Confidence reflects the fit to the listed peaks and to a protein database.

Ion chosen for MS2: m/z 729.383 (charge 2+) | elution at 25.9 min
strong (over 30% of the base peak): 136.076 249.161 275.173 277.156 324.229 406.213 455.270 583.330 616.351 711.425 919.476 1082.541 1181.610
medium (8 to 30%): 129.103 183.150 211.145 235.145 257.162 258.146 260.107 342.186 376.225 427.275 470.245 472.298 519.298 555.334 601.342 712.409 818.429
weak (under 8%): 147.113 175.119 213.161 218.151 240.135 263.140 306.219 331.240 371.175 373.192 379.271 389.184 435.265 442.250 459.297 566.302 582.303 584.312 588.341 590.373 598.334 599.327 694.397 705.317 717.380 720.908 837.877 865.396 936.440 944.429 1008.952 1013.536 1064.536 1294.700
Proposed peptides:
  YLVYTTEEQLAK, probability 0.99
Elemental formula: C67H104N14O22 | Calculated mass: 1456.7450 Da | Bonds covered: 10 of 11 | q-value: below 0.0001 | Source protein: 3-isopropylmalate dehydratase small subunit (leuD, Q6M0Y2) | Location: 26-37 | Measured neutral mass: 1456.751 Da
Peak identities: {"277.16": "b2", "1082.54": "y9", "249.16": "a2", "919.48": "y8", "1181.61": "y10", "136.08": "Imm-Y", "818.43": "y7", "376.23": "b3", "129.10": "y1-H2O", "147.11": "y1", "717.38": "y6", "588.34": "y5", "459.30": "y4", "582.30": "y10-H2O++", "1064.54": "y9-H2O", "218.15": "y2", "1294.70": "y11"}

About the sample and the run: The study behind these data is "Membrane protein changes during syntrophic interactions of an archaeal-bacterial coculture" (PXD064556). Species listed for the study: Nitratidesulfovibrio vulgaris str. Hildenborough and Methanococcus maripaludis S2. Sample details: material: whole cells; medium: CCMA medium, anaerobic, 37 °C; time: stationary phase. The peptides result from digestion with trypsin. How were the spectra acquired? On Orbitrap Exploris 480, using HCD.